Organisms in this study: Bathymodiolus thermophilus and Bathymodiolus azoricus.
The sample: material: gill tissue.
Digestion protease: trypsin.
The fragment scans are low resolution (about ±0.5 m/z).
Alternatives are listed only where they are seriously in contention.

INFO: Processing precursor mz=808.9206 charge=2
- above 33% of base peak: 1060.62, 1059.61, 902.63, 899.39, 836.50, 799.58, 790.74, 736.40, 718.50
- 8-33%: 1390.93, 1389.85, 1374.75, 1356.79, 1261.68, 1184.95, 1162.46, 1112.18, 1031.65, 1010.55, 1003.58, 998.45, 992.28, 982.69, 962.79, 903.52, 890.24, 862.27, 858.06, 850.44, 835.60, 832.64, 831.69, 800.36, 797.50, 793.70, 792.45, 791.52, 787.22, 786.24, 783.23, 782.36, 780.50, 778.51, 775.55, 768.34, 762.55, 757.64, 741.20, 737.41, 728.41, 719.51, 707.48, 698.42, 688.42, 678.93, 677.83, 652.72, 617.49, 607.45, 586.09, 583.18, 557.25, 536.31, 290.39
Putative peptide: LELDDEAITTIIDR
Chance of being right: 99%
Chemical formula: C69H117N17O27
Theoretical neutral mass: 1615.8305 Da
Intensity explained: 29%
Backbone bonds with an ion: 7 of 13
Fragment assignments: 617.49 = y5, 718.50 = y6, 831.69 = y7, 902.63 = y8, 1031.65 = y9, 1261.68 = y11, 1374.75 = y12, 899.39 = b8, 1356.79 = y12-H2O, 768.34 = b7-H2O, 799.58 = precursor-H2O²⁺, 719.51 = y6 isotope, 903.52 = y8 isotope